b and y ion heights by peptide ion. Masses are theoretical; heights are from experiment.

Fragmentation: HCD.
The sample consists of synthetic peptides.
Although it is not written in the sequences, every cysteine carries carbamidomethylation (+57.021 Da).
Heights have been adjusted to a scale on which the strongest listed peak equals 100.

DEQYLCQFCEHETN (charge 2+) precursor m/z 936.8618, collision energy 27
peak 133.061 I=6 y1 / peak 245.077 I=34 b2 / peak 373.135 I=100 b3 / peak 500.210 I=22 y4 /
peak 536.199 I=64 b4 / peak 612.724 I=4 y9^2+ / peak 629.253 I=11 y5 / peak 649.283 I=20 b5 /
peak 750.798 I=2 y11^2+ / peak 789.283 I=29 y6 / peak 809.313 I=9 b6 / peak 814.827 I=5 y12^2+ /
peak 1064.410 I=17 y8 / peak 1084.440 I=5 b8 / peak 1224.441 I=56 y9 / peak 1337.525 I=28 y10 /
peak 1500.588 I=7 y11

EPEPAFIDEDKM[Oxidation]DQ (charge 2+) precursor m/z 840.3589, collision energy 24
peak 147.076 I=14 y1 / peak 227.103 I=29 b2 / peak 262.103 I=17 y2 / peak 356.145 I=12 b3 /
peak 409.139 I=12 y3 / peak 453.198 I=1 b4 / peak 524.235 I=3 b5 / peak 537.234 I=13 y4 /
peak 578.745 I=2 y9^2+ / peak 614.264 I=1 y10^2+ / peak 652.261 I=19 y5 / peak 662.790 I=100 y11^2+ /
peak 671.304 I=7 b6 / peak 709.811 I=1 b12^2+ / peak 727.311 I=10 y12^2+ / peak 775.838 I=8 y13^2+ /
peak 781.303 I=17 y6 / peak 784.388 I=6 b7 / peak 896.330 I=76 y7 / peak 899.415 I=2 b8 /
peak 1009.414 I=63 y8 / peak 1028.457 I=1 b9 / peak 1143.484 I=2 b10 / peak 1156.483 I=37 y9 /
peak 1227.520 I=6 y10 / peak 1271.579 I=3 b11 / peak 1324.573 I=32 y11 / peak 1418.614 I=1 b12 /
peak 1453.615 I=4 y12 / peak 1533.641 I=1 b13

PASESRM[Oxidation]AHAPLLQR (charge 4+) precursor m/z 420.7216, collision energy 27
peak 169.097 I=9 b2 / peak 175.119 I=7 y1 / peak 208.634 I=1 y3^2+ / peak 256.129 I=1 b3 /
peak 265.176 I=1 y4^2+ / peak 303.178 I=11 y2 / peak 313.703 I=100 y5^2+ / peak 328.484 I=42 b9^3+ /
peak 349.221 I=9 y6^2+ / peak 352.163 I=21 b10^3+ / peak 384.514 I=6 b11^3+ / peak 385.172 I=5 b4 /
peak 388.174 I=1 b7^2+ / peak 416.262 I=43 y3 / peak 422.208 I=7 b12^3+ / peak 423.692 I=4 b8^2+ /
peak 432.572 I=9 y11^3+ / peak 492.222 I=59 b9^2+ / peak 504.596 I=19 y13^3+ / peak 527.740 I=32 b10^2+ /
peak 528.275 I=35 y14^3+ / peak 529.346 I=25 y4 / peak 626.398 I=64 y5 / peak 632.809 I=3 b12^2+ /
peak 697.436 I=5 y6 / peak 756.391 I=1 y13^2+ / peak 846.377 I=4 b8

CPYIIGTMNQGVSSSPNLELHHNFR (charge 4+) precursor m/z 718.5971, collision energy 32
peak 175.119 I=17 y1 / peak 258.091 I=5 b2 / peak 412.220 I=7 y6^2+ / peak 421.154 I=17 b3 /
peak 426.223 I=8 y10^3+ / peak 436.230 I=12 y3 / peak 534.238 I=28 b4 / peak 573.289 I=23 y4 /
peak 638.831 I=66 y10^2+ / peak 647.322 I=18 b5 / peak 682.347 I=20 y11^2+ / peak 710.348 I=42 y5 /
peak 725.863 I=24 y12^2+ / peak 769.379 I=100 y13^2+ / peak 805.391 I=19 b7 / peak 818.913 I=16 y14^2+ /
peak 823.432 I=26 y6 / peak 847.424 I=42 y15^2+ / peak 952.475 I=19 y7 / peak 1065.559 I=10 y8 /
peak 1179.602 I=7 y9 / peak 1218.575 I=6 b22^2+ / peak 1276.655 I=14 y10

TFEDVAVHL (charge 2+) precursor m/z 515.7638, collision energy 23
peak 132.102 I=10 y1 / peak 249.123 I=45 b2 / peak 269.161 I=16 y2 / peak 327.184 I=1 y6^2+ /
peak 368.229 I=4 y3 / peak 378.166 I=7 b3 / peak 391.706 I=1 y7^2+ / peak 439.266 I=14 y4 /
peak 450.217 I=3 b8^2+ / peak 465.240 I=9 y8^2+ / peak 493.193 I=5 b4 / peak 538.335 I=9 y5 /
peak 592.261 I=2 b5 / peak 653.362 I=26 y6 / peak 663.298 I=1 b6 / peak 762.367 I=1 b7 /
peak 782.404 I=100 y7 / peak 929.473 I=5 y8